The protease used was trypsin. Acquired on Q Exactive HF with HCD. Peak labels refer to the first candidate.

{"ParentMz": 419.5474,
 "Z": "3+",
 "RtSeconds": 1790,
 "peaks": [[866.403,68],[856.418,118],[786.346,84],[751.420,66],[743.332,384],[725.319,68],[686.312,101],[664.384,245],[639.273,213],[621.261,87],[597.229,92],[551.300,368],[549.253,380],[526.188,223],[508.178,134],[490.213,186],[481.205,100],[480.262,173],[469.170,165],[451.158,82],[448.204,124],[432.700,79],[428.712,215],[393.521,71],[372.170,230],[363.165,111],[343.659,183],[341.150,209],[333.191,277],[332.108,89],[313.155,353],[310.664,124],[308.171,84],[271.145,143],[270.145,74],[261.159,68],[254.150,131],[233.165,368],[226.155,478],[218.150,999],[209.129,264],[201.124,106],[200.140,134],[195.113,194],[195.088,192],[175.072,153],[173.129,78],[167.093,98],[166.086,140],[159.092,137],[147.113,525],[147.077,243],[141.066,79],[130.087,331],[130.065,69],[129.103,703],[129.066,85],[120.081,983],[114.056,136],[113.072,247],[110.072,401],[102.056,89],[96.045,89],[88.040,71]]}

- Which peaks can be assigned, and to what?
  147.113 [y1], 218.150 [y2], 167.093 [y3++], 448.204 [y4], 549.253 [y5], 686.312 [y6], 343.659 [y6++], 743.332 [y7], 372.170 [y7++], 856.418 [y8], 428.712 [y8++], 141.066 [b1], 254.150 [b2], 129.103 [y1-H2O], 130.087 [y1-NH3], 200.140 [y2-H2O], 201.124 [y2-NH3], 725.319 [y7-H2O], 363.165 [y7-H2O++], 113.072 [a1], 226.155 [a2], 195.088 [int(GH)], 233.165 [int(LF-CO)], 261.159 [int(LF)], 308.171 [int(LGH)], 332.108 [int(TDD)], 469.170 [int(HTDD)], 88.040 [imm(D)], 110.072 [imm(H)], 120.081 [imm(F)]

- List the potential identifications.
  1. [Delta:H(2)C(2)]-NLFLGHTDDAK	90%

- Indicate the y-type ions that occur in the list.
  y1, y2, y3, y4, y5, y6, y7 and y8.

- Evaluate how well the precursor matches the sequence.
  m/z calculated: 419.5472. Resulting error: +0.5 ppm.

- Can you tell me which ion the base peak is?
  The peak at m/z 218.150 belongs to y2, i.e. the last 2 residues (AK), charge 1+.

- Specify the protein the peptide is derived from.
  Haptoglobin (A0A452S2W8, Ursus americanus), residues 143 to 153; number of other genes with the same peptide: 1.